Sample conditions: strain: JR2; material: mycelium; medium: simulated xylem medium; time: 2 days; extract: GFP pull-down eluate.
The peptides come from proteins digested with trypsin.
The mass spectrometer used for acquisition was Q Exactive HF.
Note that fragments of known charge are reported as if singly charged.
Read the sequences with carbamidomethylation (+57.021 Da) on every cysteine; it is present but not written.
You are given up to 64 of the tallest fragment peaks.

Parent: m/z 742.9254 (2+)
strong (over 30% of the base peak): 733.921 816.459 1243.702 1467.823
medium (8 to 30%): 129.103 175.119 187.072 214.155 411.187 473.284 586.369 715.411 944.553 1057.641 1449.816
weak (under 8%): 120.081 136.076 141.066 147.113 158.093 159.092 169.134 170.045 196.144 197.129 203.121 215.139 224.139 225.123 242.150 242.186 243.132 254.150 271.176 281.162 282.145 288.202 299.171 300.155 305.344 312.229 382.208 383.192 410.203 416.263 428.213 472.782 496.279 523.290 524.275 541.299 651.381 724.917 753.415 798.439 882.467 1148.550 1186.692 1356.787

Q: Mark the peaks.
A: 816.459 (y7); 733.921 (parent-18^2+); 1243.702 (y11); 944.553 (y8); 1057.641 (y9); 187.072 (int. GE); 214.155 (a2); 715.411 (y6); 411.187 (b4-17); 473.284 (y4); 586.369 (y5); 175.119 (y1); 242.150 (b2); 1356.787 (y12); 410.203 (b4-18); 300.155 (int. LGE); 428.213 (b4); 224.139 (b2-18); 242.186 (int. LK); 472.782 (y8^2+); 299.171 (b3); 225.123 (b2-17); 524.275 (b5-17); 523.290 (b5-18); 288.202 (y2); 215.139 (int. EL-28); 753.415 (b7-17); 271.176 (a3); 651.381 (b6-18); 282.145 (b3-17); 541.299 (b5); 281.162 (b3-18); 882.467 (b8-17); 158.093 (y1-17); 416.263 (y3); 243.132 (int. EL)

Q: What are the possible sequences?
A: QLGELKTELGQLR
Conf.: 99%

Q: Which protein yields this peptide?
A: 60S ribosomal protein L35 (BJF96_g4835, A0AA45AMT9), residues 22 to 34 (shared; other genes: 1).

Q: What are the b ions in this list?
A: b2, b3, b4 and b5.